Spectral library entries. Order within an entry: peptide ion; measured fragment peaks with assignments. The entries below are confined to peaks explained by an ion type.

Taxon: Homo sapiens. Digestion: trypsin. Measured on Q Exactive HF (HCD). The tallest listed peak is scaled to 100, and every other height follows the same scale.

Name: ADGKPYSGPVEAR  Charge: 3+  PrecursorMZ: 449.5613
(127.087, 17%) internal GP-CO
(136.075, 14%) imm. Y
(155.082, 10%) internal GP
(175.118, 24%) y1
(186.124, 17%) internal GK
(187.071, 13%) b2
(246.155, 30%) y2
(286.163, 24%) y5^2
(375.192, 38%) y3
(474.268, 44%) y4
(488.244, 13%) y9^2
(571.315, 37%) y5
(628.336, 24%) y6
(638.319, 9%) y12^2
(715.372, 41%) y7
(776.352, 15%) b8
(878.427, 15%) y8
(975.484, 100%) y9
Reliability: confident, 99%

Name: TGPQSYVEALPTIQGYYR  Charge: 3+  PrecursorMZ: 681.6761
(136.075, 15%) imm. Y
(171.113, 14%) internal PT-CO
(175.119, 13%) y1
(181.097, 10%) internal PT-H2O
(199.108, 9%) internal PT
(226.118, 12%) internal PQ
(384.187, 8%) b4
(479.216, 5%) internal SYVE
(499.258, 15%) y8^2
(558.269, 22%) y4
(616.269, 5%) b6-H2O
(634.284, 11%) b6
(669.306, 6%) y5-NH3
(686.328, 22%) y5
(733.356, 12%) b7
(799.408, 18%) y6
(844.383, 8%) b8-H2O
(862.395, 8%) b8
(900.457, 21%) y7
(915.426, 7%) b9-H2O
(933.435, 13%) b9
(979.501, 12%) y8-H2O
(997.508, 100%) y8
(1046.521, 5%) b10
(1110.602, 6%) y9
Reliability: confident, 98%

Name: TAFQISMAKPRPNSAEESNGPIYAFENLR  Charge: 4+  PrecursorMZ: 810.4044
(120.081, 30%) imm. F
(131.081, 6%) internal SA-CO
(136.076, 100%) imm. Y
(145.097, 13%) a2
(155.081, 11%) b2-H2O
(159.076, 5%) internal SA
(173.092, 16%) b2
(173.128, 6%) internal IS-CO
(175.118, 11%) y1
(183.149, 33%) internal PI-CO
(201.123, 3%) internal IS
(207.112, 5%) internal YA-CO
(211.144, 10%) internal PI
(214.155, 3%) internal QI-CO
(235.107, 5%) internal YA
(242.150, 4%) internal QI
(276.134, 19%) internal FQ
(288.203, 3%) y2
(320.161, 8%) b3
(347.171, 4%) internal AFQ
(402.247, 11%) y3
(448.219, 13%) b4
(531.288, 21%) y4
(561.304, 7%) b5
(678.356, 58%) y5
(706.342, 6%) b20^3
(749.393, 62%) y6
(761.372, 6%) b7-H2O
(779.370, 7%) b7
(800.917, 4%) b15^2
(850.418, 5%) b8
(865.439, 7%) b16^2
(912.456, 87%) y7
(929.958, 13%) b17^2
(964.463, 11%) b18-H2O^2
(973.477, 12%) b18^2
(1021.996, 5%) b19-NH3^2
(1025.538, 14%) y8
(1030.505, 10%) b19^2
(1050.012, 8%) b20-H2O^2
(1050.504, 14%) b20-NH3^2
(1059.012, 34%) b20^2
(1122.592, 16%) y9
(1155.564, 5%) b22-NH3^2
(1164.076, 8%) b22^2
Reliability: confident, 99%